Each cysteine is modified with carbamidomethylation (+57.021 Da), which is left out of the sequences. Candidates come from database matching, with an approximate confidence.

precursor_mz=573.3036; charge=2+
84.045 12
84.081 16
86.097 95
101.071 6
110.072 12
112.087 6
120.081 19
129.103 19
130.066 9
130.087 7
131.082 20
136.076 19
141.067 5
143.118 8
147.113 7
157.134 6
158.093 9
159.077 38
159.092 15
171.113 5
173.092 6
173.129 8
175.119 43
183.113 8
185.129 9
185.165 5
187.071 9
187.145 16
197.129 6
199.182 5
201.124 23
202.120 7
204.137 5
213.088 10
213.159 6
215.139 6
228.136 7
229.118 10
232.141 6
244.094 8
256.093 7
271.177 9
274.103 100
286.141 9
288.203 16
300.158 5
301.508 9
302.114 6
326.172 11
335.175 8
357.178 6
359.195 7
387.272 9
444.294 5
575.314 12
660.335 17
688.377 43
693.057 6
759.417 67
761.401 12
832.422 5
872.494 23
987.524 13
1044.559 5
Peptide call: TGDLADWVLR
Certainty: confident
Modifications: none
Monoisotopic mass: 1144.5877 Da
Mass error: +4.3 ppm
Protein match: Phosphopantetheine-binding protein (OGH68_34515, A0ABY6IK46)
Organism: Streptomyces peucetius
Precursor neutral mass: 1144.593 Da
Residues whose order the peaks leave open: D6-W7
Peak identities: 86.097 = imm L/I; 112.087 = imm R-NH3; 131.082 = a2; 141.067 = b2-H2O; 157.134 = internal LA-CO; 158.093 = y1-NH3; 159.077 = b2; 159.092 = imm W; 175.119 = y1; 185.129 = internal LA; 185.165 = internal VL-CO; 187.071 = internal AD; 201.124 = internal DL-CO; 213.159 = internal VL; 229.118 = internal DL; 256.093 = b3-H2O; 271.177 = y2-NH3; 274.103 = b3; 286.141 = internal GDL; 288.203 = y2; 300.158 = internal DLA; 302.114 = internal DW; 387.272 = y3; 688.377 = y5; 759.417 = y6; 872.494 = y7; 987.524 = y8; 1044.559 = y9
Looks chimeric with: LNEFDAVVATPDLMGK/3 at m/z 573.96, with 147.113 = y1; 204.137 = y2; 228.136 = b2; 335.175 = y3; 357.178 = b3; 660.335 = y6; 832.422 = y8

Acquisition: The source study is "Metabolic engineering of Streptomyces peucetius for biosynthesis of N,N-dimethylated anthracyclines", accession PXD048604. The analysed material came from Streptomyces peucetius subsp. caesius. The enzyme used for digestion was trypsin. MS2 spectra: HCD, acquired on Q Exactive HF.